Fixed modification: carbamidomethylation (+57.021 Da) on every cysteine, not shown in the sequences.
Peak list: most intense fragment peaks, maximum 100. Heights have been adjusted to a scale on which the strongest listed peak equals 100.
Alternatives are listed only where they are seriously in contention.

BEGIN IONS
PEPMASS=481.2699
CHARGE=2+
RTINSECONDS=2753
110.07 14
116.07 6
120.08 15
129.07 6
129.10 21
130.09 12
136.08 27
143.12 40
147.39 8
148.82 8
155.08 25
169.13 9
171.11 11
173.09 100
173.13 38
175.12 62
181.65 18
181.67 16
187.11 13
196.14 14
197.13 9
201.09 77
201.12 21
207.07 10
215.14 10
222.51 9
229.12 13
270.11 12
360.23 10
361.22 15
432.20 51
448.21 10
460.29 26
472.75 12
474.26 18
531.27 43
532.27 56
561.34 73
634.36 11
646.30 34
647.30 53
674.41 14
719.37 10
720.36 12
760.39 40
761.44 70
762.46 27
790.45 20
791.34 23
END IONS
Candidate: AESLTVVSR
Posterior probability: 99%
Formula: C40H72N12O15
Share of listed intensity explained: 37%
Cleavages seen: 6 of 8
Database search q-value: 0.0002
Protein match: Probable PhiRv1 phage protein (Rv1577c, O06613)
Protein positions: 150-158
Protein's organism: Mycobacterium tuberculosis
Observed mass: 960.525 Da
Residues the ladder does not order: A1-E2, V7-S8
Fragment matches:
  175.12 y1 +R
  361.22 y3 +VS
  460.29 y4 +V
  561.34 y5 +T
  674.41 y6 +L
  761.44 y7 +S
  201.09 b2 +AE
  270.11 b3-H2O
  173.09 a2
  472.75 precursor-NH3++

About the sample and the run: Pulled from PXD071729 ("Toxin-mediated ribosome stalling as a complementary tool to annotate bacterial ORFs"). The material is from Mycobacterium tuberculosis H37Rv. The proteins underwent trypsin digestion. The instrument in this experiment was Orbitrap Eclipse.